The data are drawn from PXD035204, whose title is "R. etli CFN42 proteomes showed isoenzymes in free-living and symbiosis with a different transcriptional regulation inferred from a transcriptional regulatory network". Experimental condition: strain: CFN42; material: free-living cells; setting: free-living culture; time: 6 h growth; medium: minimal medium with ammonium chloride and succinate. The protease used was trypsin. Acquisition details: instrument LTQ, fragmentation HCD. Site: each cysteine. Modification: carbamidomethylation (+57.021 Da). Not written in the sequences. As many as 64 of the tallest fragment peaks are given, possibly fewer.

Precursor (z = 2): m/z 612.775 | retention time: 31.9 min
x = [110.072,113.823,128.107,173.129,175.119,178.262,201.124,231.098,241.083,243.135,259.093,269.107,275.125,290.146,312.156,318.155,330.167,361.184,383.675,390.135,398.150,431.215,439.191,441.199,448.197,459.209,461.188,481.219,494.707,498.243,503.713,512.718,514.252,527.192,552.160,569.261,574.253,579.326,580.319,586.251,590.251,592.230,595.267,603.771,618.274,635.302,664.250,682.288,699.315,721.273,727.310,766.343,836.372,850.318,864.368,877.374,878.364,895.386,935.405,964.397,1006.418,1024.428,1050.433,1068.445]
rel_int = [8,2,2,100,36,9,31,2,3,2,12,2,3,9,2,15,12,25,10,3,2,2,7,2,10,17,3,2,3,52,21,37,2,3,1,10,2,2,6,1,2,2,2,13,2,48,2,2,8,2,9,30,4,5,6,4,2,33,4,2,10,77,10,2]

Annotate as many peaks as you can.
175.12 y1 +R
290.15 y2 +D
361.18 y3 +A
498.24 y4 +H
635.30 y5 +H
318.16 y5++
766.34 y6 +M
383.68 y6++
895.39 y7 +E
448.20 y7++
1024.43 y8 +E
512.72 y8++
569.26 y9++ +I
201.12 b2 +SI
330.17 b3 +E
459.21 b4 +E
590.25 b5 +M
727.31 b6 +H
864.37 b7 +H
935.41 b8 +A
1050.43 b9 +D
481.22 y4-NH3
618.27 y5-NH3
877.37 y7-H2O
878.36 y7-NH3
439.19 y7-H2O++
1006.42 y8-H2O
503.71 y8-H2O++
312.16 b3-H2O
441.20 b4-H2O
173.13 a2
431.22 a4
699.32 a6
836.37 a7
603.77 precursor-H2O++
231.10 internal-EE-CO
241.08 internal-EE-H2O
243.14 internal-IE
259.09 internal-EE
269.11 internal-MH
275.13 internal-HH
390.14 internal-EEM
398.15 internal-EMH
461.19 internal-HHAD
527.19 internal-EEMH
110.07 imm H

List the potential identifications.
SIEEMHHADR, 99%

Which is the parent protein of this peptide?
Bacterioferritin (bfr, Q2K2W2), residues 56 to 65.

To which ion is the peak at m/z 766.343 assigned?
At m/z 766.343 the ion is y6, which denotes the last 6 residues (MHHADR), charge 1+.